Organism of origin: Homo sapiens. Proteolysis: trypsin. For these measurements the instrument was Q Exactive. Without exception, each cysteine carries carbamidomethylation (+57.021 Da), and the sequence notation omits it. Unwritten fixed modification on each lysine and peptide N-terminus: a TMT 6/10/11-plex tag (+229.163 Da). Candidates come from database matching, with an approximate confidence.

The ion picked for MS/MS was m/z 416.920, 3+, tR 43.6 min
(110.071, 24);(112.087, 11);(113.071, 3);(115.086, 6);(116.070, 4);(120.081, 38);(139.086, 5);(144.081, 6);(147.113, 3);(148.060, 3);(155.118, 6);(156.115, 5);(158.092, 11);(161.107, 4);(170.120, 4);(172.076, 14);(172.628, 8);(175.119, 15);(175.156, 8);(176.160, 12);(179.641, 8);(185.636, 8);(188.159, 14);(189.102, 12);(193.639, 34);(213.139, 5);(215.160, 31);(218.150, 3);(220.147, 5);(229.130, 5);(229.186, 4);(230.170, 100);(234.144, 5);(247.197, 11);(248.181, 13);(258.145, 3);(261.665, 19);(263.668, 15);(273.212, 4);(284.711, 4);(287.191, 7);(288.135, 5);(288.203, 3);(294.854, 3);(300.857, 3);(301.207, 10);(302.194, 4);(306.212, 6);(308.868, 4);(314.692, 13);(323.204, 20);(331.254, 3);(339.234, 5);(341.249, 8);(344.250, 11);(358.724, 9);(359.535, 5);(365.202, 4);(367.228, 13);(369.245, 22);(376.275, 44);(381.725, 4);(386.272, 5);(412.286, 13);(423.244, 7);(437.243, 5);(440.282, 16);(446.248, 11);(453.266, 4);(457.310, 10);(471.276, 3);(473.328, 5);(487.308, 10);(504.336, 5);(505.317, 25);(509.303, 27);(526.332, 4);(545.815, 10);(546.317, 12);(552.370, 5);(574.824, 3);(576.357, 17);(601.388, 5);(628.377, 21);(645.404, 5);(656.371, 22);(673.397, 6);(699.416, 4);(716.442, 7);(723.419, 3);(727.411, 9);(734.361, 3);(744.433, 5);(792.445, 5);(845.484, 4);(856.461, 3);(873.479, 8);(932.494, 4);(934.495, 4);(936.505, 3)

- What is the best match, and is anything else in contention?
  RAS[-18.0106]FAEK (prob. 0.90)

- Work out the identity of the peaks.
  m/z 230.170: intact tag
m/z 376.275: y1
m/z 120.081: imm(F)
m/z 193.639: b1^2
m/z 509.303: b3-NH3
m/z 505.317: y2
m/z 656.371: b4-NH3
m/z 576.357: y3
m/z 440.282: b2-NH3
m/z 263.668: b3^2
m/z 112.087: imm(R-NH3)
m/z 457.310: b2
m/z 487.308: y2-H2O
m/z 727.411: b5-NH3
m/z 873.479: b6
m/z 423.244: y6-H2O^2
m/z 716.442: a5
m/z 673.397: b4
m/z 437.243: b6^2
m/z 645.404: a4
m/z 792.445: y5
m/z 744.433: b5
m/z 288.135: int AS[-18.0106]F
m/z 386.272: b1
m/z 845.484: a6
m/z 526.332: b3
m/z 723.419: y4